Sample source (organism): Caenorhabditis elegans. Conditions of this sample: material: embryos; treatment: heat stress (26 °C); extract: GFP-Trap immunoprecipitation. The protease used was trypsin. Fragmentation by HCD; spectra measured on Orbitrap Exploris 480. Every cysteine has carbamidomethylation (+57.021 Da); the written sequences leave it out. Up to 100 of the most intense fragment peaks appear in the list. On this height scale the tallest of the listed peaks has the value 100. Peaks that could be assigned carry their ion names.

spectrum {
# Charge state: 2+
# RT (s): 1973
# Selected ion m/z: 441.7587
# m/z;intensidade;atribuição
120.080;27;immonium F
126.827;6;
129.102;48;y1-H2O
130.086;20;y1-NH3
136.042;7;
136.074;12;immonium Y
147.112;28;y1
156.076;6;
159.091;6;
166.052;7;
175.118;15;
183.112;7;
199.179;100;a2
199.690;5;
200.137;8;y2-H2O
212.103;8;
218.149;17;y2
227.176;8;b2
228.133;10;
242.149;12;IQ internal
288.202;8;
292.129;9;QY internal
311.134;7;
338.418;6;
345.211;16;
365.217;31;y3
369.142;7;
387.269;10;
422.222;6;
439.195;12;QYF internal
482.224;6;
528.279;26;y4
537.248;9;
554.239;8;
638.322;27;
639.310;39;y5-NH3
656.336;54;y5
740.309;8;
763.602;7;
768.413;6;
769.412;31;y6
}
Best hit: LIQYFAK, probability 0.99
Elemental formula: C44H67N9O10; Theoretical neutral mass: 881.5011 Da; Precursor mass error: +2.0 ppm; Bond coverage: 6 of 6; Species: Caenorhabditis elegans; Neutral mass: 881.503 Da; Order taken from the database: none